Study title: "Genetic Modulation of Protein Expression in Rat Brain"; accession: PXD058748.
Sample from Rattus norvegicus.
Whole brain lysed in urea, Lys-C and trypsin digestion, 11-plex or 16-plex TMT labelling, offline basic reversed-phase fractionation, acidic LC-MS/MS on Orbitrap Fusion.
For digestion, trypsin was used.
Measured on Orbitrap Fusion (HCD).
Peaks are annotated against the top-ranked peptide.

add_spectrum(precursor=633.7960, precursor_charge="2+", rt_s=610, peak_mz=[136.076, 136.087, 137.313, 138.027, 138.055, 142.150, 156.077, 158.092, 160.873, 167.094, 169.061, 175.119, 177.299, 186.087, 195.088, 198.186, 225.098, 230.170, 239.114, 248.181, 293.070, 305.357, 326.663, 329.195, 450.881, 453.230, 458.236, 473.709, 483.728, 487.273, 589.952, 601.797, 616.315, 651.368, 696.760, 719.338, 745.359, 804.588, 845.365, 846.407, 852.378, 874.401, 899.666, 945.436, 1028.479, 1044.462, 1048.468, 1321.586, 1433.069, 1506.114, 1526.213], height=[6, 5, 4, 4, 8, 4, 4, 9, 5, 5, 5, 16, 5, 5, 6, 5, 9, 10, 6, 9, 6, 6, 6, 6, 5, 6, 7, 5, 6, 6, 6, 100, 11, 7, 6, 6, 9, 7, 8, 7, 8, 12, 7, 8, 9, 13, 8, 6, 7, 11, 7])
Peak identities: [(158.092, "y(1)-NH3"), (175.119, "y(1)"), (230.170, "tag ion"), (329.195, "y(3)-CH4SO"), (458.236, "y(4)-CH4SO"), (487.273, "b(2)"), (601.797, "prec-CH4SO++"), (616.315, "b(3)"), (745.359, "b(4)"), (845.365, "y(7)-CH4SO"), (846.407, "a(5)"), (874.401, "b(5)"), (945.436, "b(6)"), (1028.479, "b(7)-CH4SO")]
Proposed peptides:
#1 [+229.1629]-QEEEEAM[+15.9949]R	very high, 99%
Elemental formula: C47[13C]4H84N13[15N]O21S
Calculated mass: 1265.5761 Da
Mass error: +1.1 ppm
Intensity explained: 49%
From protein: YTH domain-containing family protein (Ythdf3, A6IH99)
Protein positions: 573-580
Residues whose order the peaks leave open: Q1-E2